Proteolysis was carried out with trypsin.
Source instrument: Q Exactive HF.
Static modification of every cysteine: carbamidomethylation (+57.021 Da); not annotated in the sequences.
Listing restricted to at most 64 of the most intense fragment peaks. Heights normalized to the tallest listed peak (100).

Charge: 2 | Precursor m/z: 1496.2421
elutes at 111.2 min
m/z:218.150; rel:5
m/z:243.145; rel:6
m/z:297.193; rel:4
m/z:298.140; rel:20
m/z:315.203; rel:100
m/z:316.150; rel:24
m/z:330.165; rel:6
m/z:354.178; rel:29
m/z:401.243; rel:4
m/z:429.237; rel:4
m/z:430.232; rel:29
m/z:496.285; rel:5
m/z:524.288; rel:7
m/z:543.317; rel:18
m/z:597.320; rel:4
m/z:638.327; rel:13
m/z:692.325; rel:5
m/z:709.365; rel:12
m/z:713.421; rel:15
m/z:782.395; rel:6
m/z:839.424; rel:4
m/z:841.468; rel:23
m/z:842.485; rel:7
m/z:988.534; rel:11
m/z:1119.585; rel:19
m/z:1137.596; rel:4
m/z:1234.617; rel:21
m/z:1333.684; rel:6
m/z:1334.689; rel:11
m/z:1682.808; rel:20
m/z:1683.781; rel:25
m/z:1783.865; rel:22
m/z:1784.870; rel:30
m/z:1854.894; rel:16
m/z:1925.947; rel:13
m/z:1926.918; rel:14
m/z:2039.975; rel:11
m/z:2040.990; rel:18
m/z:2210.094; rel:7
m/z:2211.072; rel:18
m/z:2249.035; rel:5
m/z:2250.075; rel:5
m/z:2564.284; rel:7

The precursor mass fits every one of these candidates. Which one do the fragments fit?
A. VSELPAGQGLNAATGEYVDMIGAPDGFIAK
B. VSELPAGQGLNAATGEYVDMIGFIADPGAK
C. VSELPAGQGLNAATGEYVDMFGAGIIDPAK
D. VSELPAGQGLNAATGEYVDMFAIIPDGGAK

Choice C, VSELPAGQGLNAATGEYVDMFGAGIIDPAK. b and y ions with a match: 17 for A, 17 for B, 22 for C and 18 for D.

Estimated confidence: confident
Peak labels:
* 218.150 = y2
* 315.203 = y3
* 430.232 = y4
* 543.317 = y5
* 713.421 = y7
* 841.468 = y9
* 988.534 = y10
* 1119.585 = y11
* 1234.617 = y12
* 1333.684 = y13
* 1682.808 = y16
* 1783.865 = y17
* 1854.894 = y18
* 1925.947 = y19
* 2039.975 = y20
* 2210.094 = y22
* 316.150 = b3
* 429.237 = b4
* 597.320 = b6
* 782.395 = b8
* 839.424 = b9
* 1137.596 = b12
* 297.193 = y3-H2O
* 298.140 = b3-H2O
* 401.243 = a4
* 330.165 = internal SEL
* 354.178 = internal PAGQ
* 1784.870 = y17 13C
* 2040.990 = y20 13C